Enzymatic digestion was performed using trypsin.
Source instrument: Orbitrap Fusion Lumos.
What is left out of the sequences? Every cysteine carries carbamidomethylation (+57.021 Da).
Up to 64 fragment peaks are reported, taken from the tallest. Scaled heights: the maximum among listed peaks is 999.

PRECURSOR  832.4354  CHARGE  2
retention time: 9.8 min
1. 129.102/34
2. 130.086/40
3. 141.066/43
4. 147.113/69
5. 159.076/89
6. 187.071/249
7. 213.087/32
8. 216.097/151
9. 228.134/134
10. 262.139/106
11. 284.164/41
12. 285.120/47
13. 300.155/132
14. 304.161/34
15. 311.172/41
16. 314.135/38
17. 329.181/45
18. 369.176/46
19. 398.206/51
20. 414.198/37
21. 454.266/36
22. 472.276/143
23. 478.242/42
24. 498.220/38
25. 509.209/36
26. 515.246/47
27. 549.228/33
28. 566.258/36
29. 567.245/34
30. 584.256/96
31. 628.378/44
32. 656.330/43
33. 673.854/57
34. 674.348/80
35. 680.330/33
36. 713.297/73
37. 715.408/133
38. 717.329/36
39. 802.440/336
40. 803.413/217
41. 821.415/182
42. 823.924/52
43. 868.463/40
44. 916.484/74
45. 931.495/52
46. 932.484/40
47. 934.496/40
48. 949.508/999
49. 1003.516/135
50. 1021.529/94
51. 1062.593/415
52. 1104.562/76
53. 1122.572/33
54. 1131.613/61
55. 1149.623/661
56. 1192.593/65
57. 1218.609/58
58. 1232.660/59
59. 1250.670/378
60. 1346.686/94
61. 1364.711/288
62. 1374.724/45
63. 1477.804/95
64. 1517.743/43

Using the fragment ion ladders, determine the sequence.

Precursor m/z 832.4354, charge 2+, neutral mass 1662.856 Da.

With water plus a proton (19.018) as the starting point, the y ladder from the C-terminus reads:
y1 147.113: +128.095 = K
y2 262.139: +115.026 = D
y4 472.276: +210.137 = tentatively L/I + P, order unknown
y5 628.378: +156.102 = R
y6 715.408: +87.030 = S
y7 802.440: +87.032 = S
y8 949.508: +147.068 = F
y9 1062.593: +113.085 = L/I
y10 1149.623: +87.030 = S
y11 1250.670: +101.047 = T
y12 1364.711: +114.041 = N
y13 1477.804: +113.093 = L/I
MH+ minus the last y ion: 186.06 = tentatively W, or A + D, or E + G, order unknown

b ladder, starting at 1.007 for a proton, read from the N-terminus:
b? 187.071: +186.064 = tentatively W, or A + D, or E + G, order unknown
b? 300.155: +113.084 = L/I
b? 414.198: +114.043 = N
b? 515.246: +101.048 = T
b? 1192.593: +677.347 = an unassigned stretch

Reading, N- to C-terminus: <186.064>LNTSLFSSR<210.137>DK (unresolved stretches are given as masses). Mass does not tell L from I, so L stands for either.

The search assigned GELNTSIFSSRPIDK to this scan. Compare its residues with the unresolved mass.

186.064 = GE (calculated 186.064)
210.137 = PI (calculated 210.137)
Whole peptide: calculated 1662.858 Da, measured 1662.856.

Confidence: 99%
Annotation: 147.113 (y1); 262.139 (y2); 472.276 (y4); 628.378 (y5); 715.408 (y6); 802.440 (y7); 949.508 (y8); 1062.593 (y9); 1149.623 (y10); 1250.670 (y11); 1364.711 (y12); 1477.804 (y13); 187.071 (b2); 300.155 (b3); 414.198 (b4); 515.246 (b5); 1192.593 (b11); 129.102 (y1-H2O); 130.086 (y1-NH3); 454.266 (y4-H2O); 931.495 (y8-H2O); 932.484 (y8-NH3); 1131.613 (y10-H2O); 1232.660 (y11-H2O); 673.854 (y12-H2O^2); 674.348 (y12-NH3^2); 498.220 (b5-NH3); 159.076 (a2); 823.924 (precursor-NH3^2); 216.097 (int(NT)); 228.134 (int(LN)); 311.172 (int(LNT-H2O)); 329.181 (int(LNT)); 478.242 (int(FSSR))